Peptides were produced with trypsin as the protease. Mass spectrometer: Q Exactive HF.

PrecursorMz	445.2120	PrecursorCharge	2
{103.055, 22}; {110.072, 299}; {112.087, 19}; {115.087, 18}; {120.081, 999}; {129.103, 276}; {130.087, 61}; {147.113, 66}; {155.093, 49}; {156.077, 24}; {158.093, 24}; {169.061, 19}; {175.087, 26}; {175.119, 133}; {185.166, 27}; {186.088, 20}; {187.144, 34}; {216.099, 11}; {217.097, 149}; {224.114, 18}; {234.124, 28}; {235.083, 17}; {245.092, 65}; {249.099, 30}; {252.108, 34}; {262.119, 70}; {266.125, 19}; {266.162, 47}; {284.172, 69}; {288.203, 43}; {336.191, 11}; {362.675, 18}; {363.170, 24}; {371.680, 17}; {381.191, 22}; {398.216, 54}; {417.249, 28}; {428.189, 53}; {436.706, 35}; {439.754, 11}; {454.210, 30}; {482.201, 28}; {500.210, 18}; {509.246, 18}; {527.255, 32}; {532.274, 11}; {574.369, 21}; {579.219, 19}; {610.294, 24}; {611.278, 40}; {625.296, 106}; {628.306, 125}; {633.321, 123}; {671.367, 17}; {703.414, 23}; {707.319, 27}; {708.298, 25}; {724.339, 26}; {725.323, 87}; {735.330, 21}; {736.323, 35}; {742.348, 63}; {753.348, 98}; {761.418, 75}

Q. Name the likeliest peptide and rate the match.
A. FNTENHK
Reliability: 99%
Also possible: none in contention

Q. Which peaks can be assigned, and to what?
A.
120.08 → imm. F
110.07 → imm. H
129.10 → y1-H2O
628.31 → y5
725.32 → y6-NH3
262.12 → b2
284.17 → y2
147.11 → y1
245.09 → b2-NH3
742.35 → y6
130.09 → y1-NH3
398.22 → y3
266.16 → y2-H2O
611.28 → y5-NH3
252.11 → int(NH)
527.26 → y4
482.20 → int(TENH)
234.12 → a2
724.34 → y6-H2O
363.17 → b3
610.29 → y5-H2O
381.19 → y3-NH3
362.68 → y6-H2O++
224.11 → int(NH-CO)
509.25 → y4-H2O
371.68 → y6++
216.10 → int(NT)

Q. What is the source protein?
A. Xylulose kinase (XYLB, O75191), residues 392 to 398.

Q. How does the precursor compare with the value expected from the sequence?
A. Using the theoretical m/z of 445.2118, one obtains an error of +0.5 ppm.